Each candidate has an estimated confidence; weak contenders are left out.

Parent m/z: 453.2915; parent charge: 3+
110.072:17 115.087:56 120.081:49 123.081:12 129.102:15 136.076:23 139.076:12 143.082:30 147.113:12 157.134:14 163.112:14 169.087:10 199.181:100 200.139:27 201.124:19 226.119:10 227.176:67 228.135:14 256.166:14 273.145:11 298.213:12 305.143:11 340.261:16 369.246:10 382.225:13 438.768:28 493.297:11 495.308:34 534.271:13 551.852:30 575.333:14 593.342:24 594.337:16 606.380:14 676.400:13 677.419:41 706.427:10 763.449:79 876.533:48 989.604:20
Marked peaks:
147.11 → y(1)
593.34 → y(5)
706.43 → y(6)
763.45 → y(7)
382.23 → y(7)^2
876.53 → y(8)
438.77 → y(8)^2
989.60 → y(9)
495.31 → y(9)^2
551.85 → y(10)^2
143.08 → b(2)
256.17 → b(3)
369.25 → b(4)
606.38 → b(12)^2
129.10 → y(1)-H2O
115.09 → a(2)
199.18 → int. II-CO
227.18 → int. II
228.14 → int. GLG
298.21 → int. AII
340.26 → int. IIL
120.08 → imm(F)
Match: AAIILIGLGFNKK
Assignment confidence: almost certain
Alternatives: -
Modifications: none | Molecular formula: C65H112N16O15 | Monoisotopic mass: 1356.8493 Da | Share of listed intensity explained: 71% | Bonds covered: 8 of 12 | Protein match: ABC transporter ATP-binding protein ARB1 (ARB1, P40024) | Position in protein: 206-218 | Protein's organism: Saccharomyces cerevisiae

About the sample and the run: Sample: Saccharomyces cerevisiae. The sample: treatment: anti-FLAG pull-down (bait Xrn1-FLAG); extract: SDS-PAGE in-gel tryptic digest. Protein cleavage by trypsin. Acquired on Q Exactive with HCD.